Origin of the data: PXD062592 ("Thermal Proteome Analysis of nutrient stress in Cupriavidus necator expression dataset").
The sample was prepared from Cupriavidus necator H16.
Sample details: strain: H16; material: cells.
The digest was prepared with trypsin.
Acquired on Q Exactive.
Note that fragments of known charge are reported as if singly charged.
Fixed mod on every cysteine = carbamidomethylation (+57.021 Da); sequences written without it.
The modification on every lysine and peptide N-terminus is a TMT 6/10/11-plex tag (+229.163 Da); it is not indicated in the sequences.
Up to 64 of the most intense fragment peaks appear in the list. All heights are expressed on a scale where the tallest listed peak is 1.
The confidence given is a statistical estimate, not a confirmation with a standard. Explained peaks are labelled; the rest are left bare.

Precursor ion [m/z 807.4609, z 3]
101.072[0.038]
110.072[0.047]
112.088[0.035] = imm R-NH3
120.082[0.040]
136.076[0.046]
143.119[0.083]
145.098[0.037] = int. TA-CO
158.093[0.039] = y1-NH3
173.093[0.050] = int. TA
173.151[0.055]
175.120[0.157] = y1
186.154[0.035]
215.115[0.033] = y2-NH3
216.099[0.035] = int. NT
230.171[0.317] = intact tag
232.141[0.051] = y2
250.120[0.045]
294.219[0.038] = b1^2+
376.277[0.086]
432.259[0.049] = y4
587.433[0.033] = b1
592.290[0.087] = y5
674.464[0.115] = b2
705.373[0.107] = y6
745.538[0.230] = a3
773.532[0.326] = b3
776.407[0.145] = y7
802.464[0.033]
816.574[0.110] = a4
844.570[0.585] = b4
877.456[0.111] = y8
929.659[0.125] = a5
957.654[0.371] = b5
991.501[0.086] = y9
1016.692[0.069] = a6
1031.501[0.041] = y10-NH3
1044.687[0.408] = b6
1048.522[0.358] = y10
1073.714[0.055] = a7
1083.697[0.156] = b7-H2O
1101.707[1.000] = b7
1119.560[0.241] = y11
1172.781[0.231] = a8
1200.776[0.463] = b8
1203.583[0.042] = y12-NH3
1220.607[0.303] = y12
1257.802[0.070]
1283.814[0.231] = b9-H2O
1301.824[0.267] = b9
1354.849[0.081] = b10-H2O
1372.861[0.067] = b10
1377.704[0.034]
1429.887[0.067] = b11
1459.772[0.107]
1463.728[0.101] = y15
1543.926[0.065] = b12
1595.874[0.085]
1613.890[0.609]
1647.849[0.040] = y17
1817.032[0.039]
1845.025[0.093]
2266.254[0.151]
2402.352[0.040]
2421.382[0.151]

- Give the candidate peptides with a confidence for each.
  KSVALSGVTAGNTALCTVGR, almost certain